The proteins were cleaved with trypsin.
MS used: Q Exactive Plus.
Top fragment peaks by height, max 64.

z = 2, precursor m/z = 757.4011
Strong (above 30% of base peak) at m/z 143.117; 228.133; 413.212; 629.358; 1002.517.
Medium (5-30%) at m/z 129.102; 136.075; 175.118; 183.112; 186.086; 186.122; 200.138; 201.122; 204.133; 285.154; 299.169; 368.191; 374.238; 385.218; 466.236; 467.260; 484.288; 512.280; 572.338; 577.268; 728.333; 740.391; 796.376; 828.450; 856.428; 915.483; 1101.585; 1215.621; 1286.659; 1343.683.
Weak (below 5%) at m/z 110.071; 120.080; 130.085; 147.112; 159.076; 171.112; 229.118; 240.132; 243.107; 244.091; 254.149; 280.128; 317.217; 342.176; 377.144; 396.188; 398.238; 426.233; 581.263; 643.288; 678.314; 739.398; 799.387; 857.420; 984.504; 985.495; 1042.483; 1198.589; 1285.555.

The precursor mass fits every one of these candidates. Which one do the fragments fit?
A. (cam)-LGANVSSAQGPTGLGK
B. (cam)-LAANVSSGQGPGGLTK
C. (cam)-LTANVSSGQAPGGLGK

Candidate A.

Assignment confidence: probable
Explained peaks: y1 at 147.112, y2 at 204.133, y3 at 317.217, y4 at 374.238, y6 at 572.338, y7 at 629.358, y9 at 828.450, y10 at 915.483, y11 at 1002.517, y12 at 1101.585, y13 at 1215.621, y14 at 1286.659, y15 at 1343.683, b1 at 171.112, b2 at 228.133, b3 at 299.169, b4 at 413.212, b5 at 512.280, y1-H2O at 129.102, y1-NH3 at 130.085, y2-H2O at 186.122, y8-NH3 at 740.391, y11-H2O at 984.504, y11-NH3 at 985.495, y13-NH3 at 1198.589, b4-NH3 at 396.188, a1 at 143.117, a2 at 200.138, a4 at 385.218, a5 at 484.288, int SA at 159.076, int AN at 186.086, int GAN at 243.107, int ANV at 285.154, int GANV at 342.176, int PTGLG at 426.233